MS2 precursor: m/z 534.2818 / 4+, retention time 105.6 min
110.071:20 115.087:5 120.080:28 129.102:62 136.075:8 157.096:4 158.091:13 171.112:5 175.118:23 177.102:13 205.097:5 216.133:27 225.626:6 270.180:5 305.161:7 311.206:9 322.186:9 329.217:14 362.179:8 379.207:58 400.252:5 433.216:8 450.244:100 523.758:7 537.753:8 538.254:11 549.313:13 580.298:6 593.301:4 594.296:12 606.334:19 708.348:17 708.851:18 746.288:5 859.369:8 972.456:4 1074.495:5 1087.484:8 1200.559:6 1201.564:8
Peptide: SKIAEYMNHLIDIGVAGFR (near certain)
Theoretical neutral mass: 2133.1041 Da
Explained intensity: 90%
Neutral mass: 2133.098 Da
Order not fixed by the main ion series: S1-K2, E5-H9, I11-D12
Interpreted peaks:
110.071 20 immonium H
115.087 5 n/a
120.080 28 immonium F
129.102 62 int. GV-CO
136.075 8 immonium Y
157.096 4 int. GV
158.091 13 y1-NH3+
171.112 5 int. IG
175.118 23 y1+
177.102 13 int. GF-CO
205.097 5 int. GF
216.133 27 b2+
225.626 6 y4++
270.180 5 int. IGV
305.161 7 y2-NH3+
311.206 9 b3-H2O+
322.186 9 y2+
329.217 14 b3+
362.179 8 y3-NH3+
379.207 58 y3+
400.252 5 b4+
433.216 8 y4-NH3+
450.244 100 y4+
523.758 7 n/a
537.753 8 b9++
538.254 11 b9++ isotope
549.313 13 y5+
580.298 6 n/a
593.301 4 n/a
594.296 12 b10++
606.334 19 y6+
708.348 17 b12++
708.851 18 b12++ isotope
746.288 5 n/a
859.369 8 n/a
972.456 4 n/a
1074.495 5 b9+
1087.484 8 n/a
1200.559 6 n/a
1201.564 8 n/a

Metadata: Organisms in this study: Mycobacterium tuberculosis and Homo sapiens. Proteins digested by filter-aided sample preparation (FASP) with trypsin; shotgun LC-MS/MS on an Ultimate 3000 nano-LC coupled to a Q Exactive mass spectrometer, data-dependent acquisition. Conditions of this sample: extract: FASP tryptic digest. Proteolysis was carried out with trypsin. Data were collected with HCD fragmentation on Q Exactive.